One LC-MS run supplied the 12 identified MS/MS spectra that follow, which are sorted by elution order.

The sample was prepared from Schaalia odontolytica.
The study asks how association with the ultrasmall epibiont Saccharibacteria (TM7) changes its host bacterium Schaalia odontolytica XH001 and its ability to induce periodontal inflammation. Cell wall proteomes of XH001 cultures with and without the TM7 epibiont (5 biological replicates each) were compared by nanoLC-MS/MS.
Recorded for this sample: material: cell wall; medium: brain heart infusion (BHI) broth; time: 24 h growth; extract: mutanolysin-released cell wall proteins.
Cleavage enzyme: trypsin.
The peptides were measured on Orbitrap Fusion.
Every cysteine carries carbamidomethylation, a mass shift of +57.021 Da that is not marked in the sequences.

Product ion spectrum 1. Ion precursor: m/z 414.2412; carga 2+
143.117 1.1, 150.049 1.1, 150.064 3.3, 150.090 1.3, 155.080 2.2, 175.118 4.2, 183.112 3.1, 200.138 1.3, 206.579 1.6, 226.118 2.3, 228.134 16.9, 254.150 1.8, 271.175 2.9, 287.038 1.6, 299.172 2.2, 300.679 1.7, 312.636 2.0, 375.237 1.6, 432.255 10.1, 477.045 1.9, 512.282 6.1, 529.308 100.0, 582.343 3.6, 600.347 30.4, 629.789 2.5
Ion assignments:
175.118: y1 +R
375.237: y3 +TV
432.255: y4 +G
529.308: y5 +P
600.347: y6 +A
300.679: y6^2
228.134: b3 +AGV
299.172: b4 +A
512.282: y5-NH3
582.343: y6-H2O
200.138: a3
271.175: a4
155.080: internal PG
226.118: internal APG
First choice: AGVAPGTVR
How sure: confident, 98%
Chemical formula: C35H62N12O11 | Calculated mass: 826.4661 Da | Precursor error: +2.1 ppm | Explained intensity: 90% | Cleavages seen: 5 of 8

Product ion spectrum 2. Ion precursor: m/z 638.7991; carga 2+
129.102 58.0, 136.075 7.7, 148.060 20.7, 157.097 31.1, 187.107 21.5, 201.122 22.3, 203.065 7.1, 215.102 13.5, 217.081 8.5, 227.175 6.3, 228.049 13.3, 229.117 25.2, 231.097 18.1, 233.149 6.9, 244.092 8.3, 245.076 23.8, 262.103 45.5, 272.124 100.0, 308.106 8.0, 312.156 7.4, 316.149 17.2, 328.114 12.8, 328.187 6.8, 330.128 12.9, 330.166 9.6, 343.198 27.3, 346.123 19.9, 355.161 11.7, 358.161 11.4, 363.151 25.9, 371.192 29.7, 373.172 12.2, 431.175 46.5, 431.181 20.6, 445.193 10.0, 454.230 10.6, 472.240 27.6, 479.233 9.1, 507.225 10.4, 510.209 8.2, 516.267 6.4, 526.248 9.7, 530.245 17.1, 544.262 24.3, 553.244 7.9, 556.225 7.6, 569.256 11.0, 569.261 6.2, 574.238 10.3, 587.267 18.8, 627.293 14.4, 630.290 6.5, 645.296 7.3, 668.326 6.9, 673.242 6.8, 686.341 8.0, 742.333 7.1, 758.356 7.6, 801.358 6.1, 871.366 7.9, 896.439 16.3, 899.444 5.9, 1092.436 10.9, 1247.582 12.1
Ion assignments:
148.060: y1 +E
262.103: y2 +N
363.151: y3 +T
157.097: b2 +GV
272.124: b3 +D
371.192: b4 +V
472.240: b5 +T
587.267: b6 +D
686.341: b7 +V
801.358: b8 +D
244.092: y2-H2O
245.076: y2-NH3
346.123: y3-NH3
574.238: y5-NH3
454.230: b5-H2O
569.256: b6-H2O
668.326: b7-H2O
896.439: b9-H2O
129.102: a2
343.198: a4
630.290: parent-NH3^2
187.107: internal VD-CO
201.122: internal VT
215.102: internal VD
217.081: internal TD
229.117: internal DL
312.156: internal DLT-H2O
316.149: internal DVT
328.187: internal VDL
330.128: internal DVD
330.166: internal DLT
431.175: internal DVTD
First choice: GVDVTDVDLTNE
How sure: confident, 99%
Chemical formula: C52H85N13O24 | Calculated mass: 1275.5830 Da | Precursor error: +0.5 ppm | Explained intensity: 68% | Cleavages seen: 10 of 11

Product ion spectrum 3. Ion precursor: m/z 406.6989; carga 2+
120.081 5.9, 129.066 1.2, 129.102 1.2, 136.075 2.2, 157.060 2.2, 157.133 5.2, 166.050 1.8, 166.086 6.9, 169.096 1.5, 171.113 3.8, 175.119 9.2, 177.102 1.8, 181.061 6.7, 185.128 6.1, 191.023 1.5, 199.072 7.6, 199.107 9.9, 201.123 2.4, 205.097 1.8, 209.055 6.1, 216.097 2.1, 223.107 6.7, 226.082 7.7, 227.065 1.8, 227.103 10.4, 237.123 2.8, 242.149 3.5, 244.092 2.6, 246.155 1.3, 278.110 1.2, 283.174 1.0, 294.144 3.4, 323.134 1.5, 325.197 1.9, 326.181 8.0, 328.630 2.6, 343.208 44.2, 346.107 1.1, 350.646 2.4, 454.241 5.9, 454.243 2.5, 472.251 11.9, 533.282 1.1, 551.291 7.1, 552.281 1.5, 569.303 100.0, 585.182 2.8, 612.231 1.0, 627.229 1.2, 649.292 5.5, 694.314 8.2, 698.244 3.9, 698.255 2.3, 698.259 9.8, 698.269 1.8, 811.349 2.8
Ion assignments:
175.119: y1 +R
246.155: y2 +A
343.208: y3 +P
472.251: y4 +E
569.303: y5 +P
244.092: b2 +EN
325.197: y3-H2O
326.181: y3-NH3
454.241: y4-H2O
551.291: y5-H2O
552.281: y5-NH3
226.082: b2-H2O
227.065: b2-NH3
323.134: b3-H2O
216.097: a2
169.096: internal PA
199.107: internal PE-CO
227.103: internal PE
First choice: ENPEPAR
How sure: confident, 98%
Chemical formula: C33H53N11O13 | Calculated mass: 811.3824 Da | Precursor error: +1.0 ppm | Explained intensity: 63% | Cleavages seen: 5 of 6 | Organism: Schaalia odontolytica

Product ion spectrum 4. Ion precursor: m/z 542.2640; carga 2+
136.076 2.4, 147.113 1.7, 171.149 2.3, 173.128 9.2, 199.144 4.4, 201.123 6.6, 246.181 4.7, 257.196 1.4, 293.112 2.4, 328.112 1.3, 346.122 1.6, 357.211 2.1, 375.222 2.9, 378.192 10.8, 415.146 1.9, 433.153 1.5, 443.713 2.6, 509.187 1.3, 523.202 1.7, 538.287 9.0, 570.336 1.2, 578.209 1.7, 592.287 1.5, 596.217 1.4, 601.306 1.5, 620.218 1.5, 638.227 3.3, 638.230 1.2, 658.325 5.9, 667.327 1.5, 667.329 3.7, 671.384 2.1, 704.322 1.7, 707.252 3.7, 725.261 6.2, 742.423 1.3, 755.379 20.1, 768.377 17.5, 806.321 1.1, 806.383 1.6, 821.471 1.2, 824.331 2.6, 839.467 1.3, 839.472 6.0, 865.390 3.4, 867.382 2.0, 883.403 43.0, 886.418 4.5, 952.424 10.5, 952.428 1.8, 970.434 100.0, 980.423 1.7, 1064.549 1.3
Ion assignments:
147.113: y1 +K
246.181: y2 +V
375.222: y3 +E
538.287: y4 +Y
667.329: y5 +E
768.377: y6 +T
883.403: y7 +D
970.434: y8 +S
201.123: b2 +IS
357.211: y3-H2O
865.390: y7-H2O
952.424: y8-H2O
173.128: a2
293.112: internal EY
328.112: internal DTE-H2O
346.122: internal DTE
433.153: internal SDTE
509.187: internal DTEY
523.202: internal TEYE
136.076: imm Y
First choice: ISDTEYEVK
How sure: confident, 99%
Chemical formula: C47H74N10O19 | Calculated mass: 1082.5132 Da | Precursor error: +0.3 ppm | Explained intensity: 68% | Cleavages seen: 8 of 8

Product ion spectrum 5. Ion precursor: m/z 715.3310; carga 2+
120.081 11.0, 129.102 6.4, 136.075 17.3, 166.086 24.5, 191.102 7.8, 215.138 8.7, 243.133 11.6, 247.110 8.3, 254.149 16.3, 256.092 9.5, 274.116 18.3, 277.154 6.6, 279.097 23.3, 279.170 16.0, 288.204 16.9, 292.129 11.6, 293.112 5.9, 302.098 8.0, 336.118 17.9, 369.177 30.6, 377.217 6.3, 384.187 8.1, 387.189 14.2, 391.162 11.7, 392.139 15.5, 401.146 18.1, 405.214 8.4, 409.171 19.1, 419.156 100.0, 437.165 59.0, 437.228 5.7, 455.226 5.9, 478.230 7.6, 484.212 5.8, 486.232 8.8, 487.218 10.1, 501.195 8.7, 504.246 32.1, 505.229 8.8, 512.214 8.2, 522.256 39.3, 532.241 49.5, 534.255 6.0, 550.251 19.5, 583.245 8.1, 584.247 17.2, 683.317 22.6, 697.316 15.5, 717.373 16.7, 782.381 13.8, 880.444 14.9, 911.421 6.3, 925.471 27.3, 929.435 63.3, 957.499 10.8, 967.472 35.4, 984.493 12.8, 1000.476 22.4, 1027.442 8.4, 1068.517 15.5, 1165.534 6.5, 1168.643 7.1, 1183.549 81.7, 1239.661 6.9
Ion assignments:
717.373: y7
880.444: y8 +Y
967.472: y9 +S
1068.517: y10 +T
1183.549: y11 +D
247.110: b2 +VM[Oxidation]
129.102: y1-H2O
1165.534: y11-H2O
136.075: imm Y
First choice: VM[Oxidation]DTSYAEEAGLK
How sure: fairly confident, 90%
Chemical formula: C60H96N14O24S | Calculated mass: 1428.6443 Da | Precursor error: +2.2 ppm | Explained intensity: 17% | Cleavages seen: 5 of 12 | Organism: Schaalia odontolytica

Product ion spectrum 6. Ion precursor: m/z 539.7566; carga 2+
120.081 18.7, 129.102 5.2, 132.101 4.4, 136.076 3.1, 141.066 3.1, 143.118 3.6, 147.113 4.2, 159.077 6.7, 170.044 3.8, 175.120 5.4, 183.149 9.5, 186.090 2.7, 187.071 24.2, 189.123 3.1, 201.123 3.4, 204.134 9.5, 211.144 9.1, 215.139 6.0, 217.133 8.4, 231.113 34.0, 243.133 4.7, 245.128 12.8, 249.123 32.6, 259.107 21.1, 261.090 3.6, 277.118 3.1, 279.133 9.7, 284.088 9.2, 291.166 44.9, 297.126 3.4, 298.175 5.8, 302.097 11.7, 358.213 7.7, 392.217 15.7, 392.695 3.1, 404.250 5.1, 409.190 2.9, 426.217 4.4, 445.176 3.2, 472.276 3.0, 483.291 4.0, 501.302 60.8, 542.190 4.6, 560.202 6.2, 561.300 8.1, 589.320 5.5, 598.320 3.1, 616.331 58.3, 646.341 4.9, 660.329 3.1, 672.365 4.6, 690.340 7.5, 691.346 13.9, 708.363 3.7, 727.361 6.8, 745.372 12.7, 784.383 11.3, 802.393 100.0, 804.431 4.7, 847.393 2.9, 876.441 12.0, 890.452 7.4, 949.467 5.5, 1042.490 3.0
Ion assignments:
147.113: y1 +K
204.134: y2 +G
291.166: y3 +S
404.250: y4 +I
501.302: y5 +P
616.331: y6 +D
745.372: y7 +E
802.393: y8 +G
949.467: y9 +F
277.118: b2 +EF
129.102: y1-H2O
483.291: y5-H2O
598.320: y6-H2O
727.361: y7-H2O
784.383: y8-H2O
392.695: y8-H2O^2
259.107: b2-H2O
445.176: b4-H2O
560.202: b5-H2O
249.123: a2
159.077: internal GE-CO
183.149: internal PI-CO
187.071: internal GE
201.123: internal IS
211.144: internal PI
284.088: internal GED-H2O
298.175: internal PIS
302.097: internal GED
120.081: imm F
First choice: EFGEDPISGK
How sure: confident, 99%
Chemical formula: C47H71N11O18 | Calculated mass: 1077.4979 Da | Precursor error: +0.7 ppm | Explained intensity: 68% | Cleavages seen: 9 of 9 | Organism: Schaalia odontolytica

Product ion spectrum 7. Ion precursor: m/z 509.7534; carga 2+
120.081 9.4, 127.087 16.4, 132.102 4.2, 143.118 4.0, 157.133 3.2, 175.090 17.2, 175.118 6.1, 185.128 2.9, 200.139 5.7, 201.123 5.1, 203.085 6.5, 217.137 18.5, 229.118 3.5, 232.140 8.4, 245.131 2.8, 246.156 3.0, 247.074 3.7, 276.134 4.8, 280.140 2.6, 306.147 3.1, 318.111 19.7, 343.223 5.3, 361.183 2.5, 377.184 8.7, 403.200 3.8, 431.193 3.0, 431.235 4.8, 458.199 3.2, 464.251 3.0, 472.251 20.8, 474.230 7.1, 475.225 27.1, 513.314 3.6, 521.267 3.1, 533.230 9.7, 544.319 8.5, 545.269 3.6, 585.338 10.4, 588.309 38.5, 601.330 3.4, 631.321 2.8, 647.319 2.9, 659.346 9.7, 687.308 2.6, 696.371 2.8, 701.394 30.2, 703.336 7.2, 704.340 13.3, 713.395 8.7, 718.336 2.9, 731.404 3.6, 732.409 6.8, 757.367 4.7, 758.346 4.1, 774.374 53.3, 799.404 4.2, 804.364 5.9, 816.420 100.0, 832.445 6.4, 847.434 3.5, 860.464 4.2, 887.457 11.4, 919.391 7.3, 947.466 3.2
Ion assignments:
175.118: y1 +R
232.140: y2 +G
361.183: y3 +E
475.225: y4 +N
588.309: y5 +I
701.394: y6 +L
816.420: y7 +D
947.466: y8 +M
474.230: y8^2
203.085: b2 +AM
318.111: b3 +D
431.193: b4 +L
458.199: y4-NH3
175.090: a2
403.200: a4
201.123: internal DL-CO
229.118: internal DL
247.074: internal MD
First choice: AMDLINEGR
How sure: confident, 99%
Chemical formula: C41H71N13O15S | Calculated mass: 1017.4913 Da | Precursor error: +0.9 ppm | Explained intensity: 46% | Cleavages seen: 8 of 8 | Organism: Schaalia odontolytica

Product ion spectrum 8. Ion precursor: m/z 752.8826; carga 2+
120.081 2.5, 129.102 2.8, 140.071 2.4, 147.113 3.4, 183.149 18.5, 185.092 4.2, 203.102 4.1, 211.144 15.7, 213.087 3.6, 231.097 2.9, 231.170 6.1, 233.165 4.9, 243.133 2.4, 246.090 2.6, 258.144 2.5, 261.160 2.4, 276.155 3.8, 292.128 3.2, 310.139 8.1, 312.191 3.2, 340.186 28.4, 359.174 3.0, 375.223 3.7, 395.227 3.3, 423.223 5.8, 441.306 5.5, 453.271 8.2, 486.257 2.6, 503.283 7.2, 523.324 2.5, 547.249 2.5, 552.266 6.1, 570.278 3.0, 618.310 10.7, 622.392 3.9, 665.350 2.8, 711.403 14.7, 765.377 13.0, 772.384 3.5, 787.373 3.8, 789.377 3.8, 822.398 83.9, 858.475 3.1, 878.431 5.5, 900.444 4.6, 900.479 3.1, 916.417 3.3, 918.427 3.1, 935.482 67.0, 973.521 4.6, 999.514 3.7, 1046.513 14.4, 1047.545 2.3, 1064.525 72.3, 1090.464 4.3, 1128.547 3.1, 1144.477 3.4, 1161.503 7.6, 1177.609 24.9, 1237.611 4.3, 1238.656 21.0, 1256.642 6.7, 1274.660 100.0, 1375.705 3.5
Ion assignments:
147.113: y1 +K
276.155: y2 +E
375.223: y3 +V
503.283: y4 +Q
618.310: y5 +D
765.377: y6 +F
822.398: y7 +G
935.482: y8 +L
1064.525: y9 +E
1177.609: y10 +L
1274.660: y11 +P
1375.705: y12 +T
231.097: b2 +ET
570.278: b5 +PLE
129.102: y1-H2O
258.144: y2-H2O
486.257: y4-NH3
1046.513: y9-H2O
1256.642: y11-H2O
213.087: b2-H2O
310.139: b3-H2O
423.223: b4-H2O
552.266: b5-H2O
665.350: b6-H2O
203.102: a2
183.149: internal PL-CO
211.144: internal PL
243.133: internal LE
312.191: internal TPL
340.186: internal PLE
453.271: internal PLEL
120.081: imm F
First choice: ETPLELGFDQVEK
How sure: confident, 99%
Chemical formula: C67H105N15O24 | Calculated mass: 1503.7457 Da | Precursor error: +3.3 ppm | Explained intensity: 78% | Cleavages seen: 12 of 12 | Organism: Schaalia odontolytica

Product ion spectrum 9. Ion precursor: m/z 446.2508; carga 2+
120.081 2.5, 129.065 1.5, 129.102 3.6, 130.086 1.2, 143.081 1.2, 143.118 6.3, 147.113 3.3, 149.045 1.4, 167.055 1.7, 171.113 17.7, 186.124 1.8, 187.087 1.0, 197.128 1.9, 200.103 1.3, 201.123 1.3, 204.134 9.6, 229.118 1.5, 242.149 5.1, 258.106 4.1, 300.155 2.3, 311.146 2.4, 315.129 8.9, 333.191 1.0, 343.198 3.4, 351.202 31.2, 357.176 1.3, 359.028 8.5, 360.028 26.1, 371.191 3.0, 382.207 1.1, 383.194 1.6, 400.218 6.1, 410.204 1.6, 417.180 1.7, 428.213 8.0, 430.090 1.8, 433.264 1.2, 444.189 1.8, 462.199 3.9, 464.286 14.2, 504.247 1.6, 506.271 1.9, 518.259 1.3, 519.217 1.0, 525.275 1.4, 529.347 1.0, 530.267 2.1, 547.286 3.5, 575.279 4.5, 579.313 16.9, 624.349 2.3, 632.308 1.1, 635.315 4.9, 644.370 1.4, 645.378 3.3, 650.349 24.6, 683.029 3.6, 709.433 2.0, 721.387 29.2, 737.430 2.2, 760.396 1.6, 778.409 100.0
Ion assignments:
147.113: y1 +K
204.134: y2 +G
351.202: y3 +F
464.286: y4 +I
579.313: y5 +D
650.349: y6 +A
721.387: y7 +A
778.409: y8 +G
171.113: b2 +LG
242.149: b3 +A
428.213: b5 +AD
129.102: y1-H2O
130.086: y1-NH3
186.124: y2-H2O
333.191: y3-H2O
760.396: y8-H2O
410.204: b5-H2O
143.118: a2
400.218: a5
129.065: internal GA
143.081: internal AA
200.103: internal GAA
201.123: internal DI-CO
229.118: internal DI
258.106: internal AAD
300.155: internal ADI
315.129: internal GAAD
371.191: internal AADI
120.081: imm F
First choice: LGAADIFGK
How sure: confident, 99%
Chemical formula: C41H66N10O12 | Calculated mass: 890.4862 Da | Precursor error: +1.0 ppm | Explained intensity: 76% | Cleavages seen: 8 of 8 | Organism: Schaalia odontolytica

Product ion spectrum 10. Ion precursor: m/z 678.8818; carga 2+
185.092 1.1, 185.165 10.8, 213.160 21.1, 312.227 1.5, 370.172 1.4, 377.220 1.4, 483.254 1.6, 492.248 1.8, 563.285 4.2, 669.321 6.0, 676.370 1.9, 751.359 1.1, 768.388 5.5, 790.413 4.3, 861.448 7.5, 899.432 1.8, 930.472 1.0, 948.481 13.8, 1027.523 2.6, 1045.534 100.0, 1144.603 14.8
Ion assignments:
377.220: y3 +VMK
492.248: y4 +D
563.285: y5 +A
676.370: y6 +I
790.413: y7 +N
861.448: y8 +A
948.481: y9 +S
1045.534: y10 +P
1144.603: y11 +V
213.160: b2 +IV
312.227: b3 +V
930.472: y9-H2O
1027.523: y10-H2O
185.165: a2
185.092: internal PS
370.172: internal PSAN
483.254: internal PSANI
First choice: IVVPSANIADVMK
How sure: confident, 99%
Chemical formula: C60H105N15O18S | Calculated mass: 1355.7483 Da | Precursor error: +0.6 ppm | Explained intensity: 93% | Cleavages seen: 9 of 12

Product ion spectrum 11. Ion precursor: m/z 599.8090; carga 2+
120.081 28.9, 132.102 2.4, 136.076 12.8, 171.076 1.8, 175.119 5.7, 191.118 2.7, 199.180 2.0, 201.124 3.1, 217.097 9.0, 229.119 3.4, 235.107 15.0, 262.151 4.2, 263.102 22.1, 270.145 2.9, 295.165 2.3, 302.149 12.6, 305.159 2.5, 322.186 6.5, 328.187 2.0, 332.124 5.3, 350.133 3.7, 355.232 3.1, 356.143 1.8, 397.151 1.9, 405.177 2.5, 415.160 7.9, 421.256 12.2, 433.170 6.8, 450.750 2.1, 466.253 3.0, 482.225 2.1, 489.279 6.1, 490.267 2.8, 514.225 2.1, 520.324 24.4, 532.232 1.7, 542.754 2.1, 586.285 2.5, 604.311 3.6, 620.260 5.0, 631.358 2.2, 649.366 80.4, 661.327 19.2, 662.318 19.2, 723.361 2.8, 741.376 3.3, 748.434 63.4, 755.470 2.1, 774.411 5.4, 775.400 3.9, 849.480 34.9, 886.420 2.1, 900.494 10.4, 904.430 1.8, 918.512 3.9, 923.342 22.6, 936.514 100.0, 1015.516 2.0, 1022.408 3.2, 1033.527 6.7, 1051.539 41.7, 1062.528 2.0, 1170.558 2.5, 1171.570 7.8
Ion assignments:
175.119: y1 +R
322.186: y2 +F
421.256: y3 +V
520.324: y4 +V
649.366: y5 +E
748.434: y6 +V
849.480: y7 +T
936.514: y8 +S
1051.539: y9 +D
263.102: b2 +FD
350.133: b3 +S
305.159: y2-NH3
631.358: y5-H2O
1033.527: y9-H2O
332.124: b3-H2O
433.170: b4-H2O
235.107: a2
201.124: internal TV
229.119: internal VE
328.187: internal VEV
120.081: imm F
First choice: FDSTVEVVFR
How sure: confident, 99%
Chemical formula: C55H83N13O17 | Calculated mass: 1197.6030 Da | Precursor error: +0.4 ppm | Explained intensity: 68% | Cleavages seen: 9 of 9 | Organism: Schaalia odontolytica

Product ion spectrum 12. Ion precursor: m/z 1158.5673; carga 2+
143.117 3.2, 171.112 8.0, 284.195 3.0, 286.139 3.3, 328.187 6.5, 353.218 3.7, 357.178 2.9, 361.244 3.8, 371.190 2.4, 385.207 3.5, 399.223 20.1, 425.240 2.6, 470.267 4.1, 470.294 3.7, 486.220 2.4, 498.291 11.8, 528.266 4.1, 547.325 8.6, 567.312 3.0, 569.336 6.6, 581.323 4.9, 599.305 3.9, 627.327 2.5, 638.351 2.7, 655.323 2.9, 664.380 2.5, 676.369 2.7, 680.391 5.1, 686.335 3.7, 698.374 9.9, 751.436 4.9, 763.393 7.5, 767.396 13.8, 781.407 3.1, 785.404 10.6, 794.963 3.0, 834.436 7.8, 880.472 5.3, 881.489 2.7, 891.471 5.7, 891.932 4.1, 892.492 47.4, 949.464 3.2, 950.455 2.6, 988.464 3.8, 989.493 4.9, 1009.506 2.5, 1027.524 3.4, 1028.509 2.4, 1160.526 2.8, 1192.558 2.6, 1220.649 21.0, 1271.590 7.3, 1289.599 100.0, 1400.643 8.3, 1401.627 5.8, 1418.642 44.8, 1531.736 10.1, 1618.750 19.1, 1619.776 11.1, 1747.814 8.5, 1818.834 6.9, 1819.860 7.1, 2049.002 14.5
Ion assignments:
361.244: y3 +TIK
547.325: y4 +W
676.369: y5 +E
763.393: y6 +S
834.436: y7 +A
949.464: y8 +D
1192.558: y10 +NE
1289.599: y11 +P
1418.642: y12 +E
1531.736: y13 +I
1618.750: y14 +S
1747.814: y15 +E
1818.834: y16 +A
171.112: b2 +AV
284.195: b3 +L
399.223: b4 +D
498.291: b5 +V
569.336: b6 +A
698.374: b7 +E
785.404: b8 +S
1027.524: b10 +IE
1271.590: y11-H2O
1400.643: y12-H2O
1401.627: y12-NH3
950.455: y17-H2O^2
767.396: b8-H2O
880.472: b9-H2O
1009.506: b10-H2O
143.117: a2
470.294: a5
286.139: internal DVA
328.187: internal VLD
First choice: AVLDVAESIEPNEDASEWTIK
How sure: confident, 99%
Chemical formula: C101H158N24O38 | Calculated mass: 2315.1169 Da | Precursor error: +1.4 ppm | Explained intensity: 65% | Cleavages seen: 16 of 20